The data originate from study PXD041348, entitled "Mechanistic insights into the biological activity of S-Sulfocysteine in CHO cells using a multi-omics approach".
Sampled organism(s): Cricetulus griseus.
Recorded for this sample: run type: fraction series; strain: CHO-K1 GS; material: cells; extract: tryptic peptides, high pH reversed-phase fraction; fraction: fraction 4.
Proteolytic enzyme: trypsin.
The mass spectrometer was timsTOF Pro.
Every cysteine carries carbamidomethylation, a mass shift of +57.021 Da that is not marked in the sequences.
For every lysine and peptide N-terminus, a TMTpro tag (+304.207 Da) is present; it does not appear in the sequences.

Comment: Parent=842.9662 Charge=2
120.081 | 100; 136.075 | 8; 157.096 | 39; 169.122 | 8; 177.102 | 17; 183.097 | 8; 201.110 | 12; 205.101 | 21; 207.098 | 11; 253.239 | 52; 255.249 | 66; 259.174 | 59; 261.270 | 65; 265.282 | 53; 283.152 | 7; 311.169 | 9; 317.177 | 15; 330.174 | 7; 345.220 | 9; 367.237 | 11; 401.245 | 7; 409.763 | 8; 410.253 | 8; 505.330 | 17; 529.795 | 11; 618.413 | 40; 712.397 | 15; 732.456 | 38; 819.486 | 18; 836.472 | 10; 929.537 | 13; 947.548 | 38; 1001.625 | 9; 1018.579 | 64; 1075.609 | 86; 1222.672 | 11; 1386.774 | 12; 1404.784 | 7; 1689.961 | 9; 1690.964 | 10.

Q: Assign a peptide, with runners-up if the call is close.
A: SLINSQAGFVTMI
Estimated probability: 0.99
Other possibilities: -

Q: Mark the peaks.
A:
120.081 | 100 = imm. F; 136.075 | 8 = ?; 157.096 | 39 = ?; 169.122 | 8 = ?; 177.102 | 17 = ?; 183.097 | 8 = ?; 201.110 | 12 = ?; 205.101 | 21 = ?; 207.098 | 11 = ?; 253.239 | 52 = ?; 255.249 | 66 = ?; 259.174 | 59 = ?; 261.270 | 65 = ?; 265.282 | 53 = ?; 283.152 | 7 = ?; 311.169 | 9 = ?; 317.177 | 15 = ?; 330.174 | 7 = ?; 345.220 | 9 = ?; 367.237 | 11 = ?; 401.245 | 7 = ?; 409.763 | 8 = ?; 410.253 | 8 = ?; 505.330 | 17 = b2+; 529.795 | 11 = ?; 618.413 | 40 = b3+; 712.397 | 15 = ?; 732.456 | 38 = b4+; 819.486 | 18 = b5+; 836.472 | 10 = ?; 929.537 | 13 = b6-H2O+; 947.548 | 38 = b6+; 1001.625 | 9 = ?; 1018.579 | 64 = b7+; 1075.609 | 86 = b8+; 1222.672 | 11 = b9+; 1386.774 | 12 = ?; 1404.784 | 7 = b11-H2O+; 1689.961 | 9 = ?; 1690.964 | 10 = ?.

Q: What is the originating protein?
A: Nucleolar RNA helicase 2 (LOC100774208, A0A8C2MB35), residues 623 to 635 (other genes whose proteins hold it: 1).

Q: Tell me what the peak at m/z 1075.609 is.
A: The annotation at m/z 1075.609 is b8+, which stands for the first 8 residues (SLINSQAG), charge 1+.

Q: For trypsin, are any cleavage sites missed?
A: None present.

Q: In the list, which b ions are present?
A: b2, b3, b4, b5, b6, b7, b8 and b9.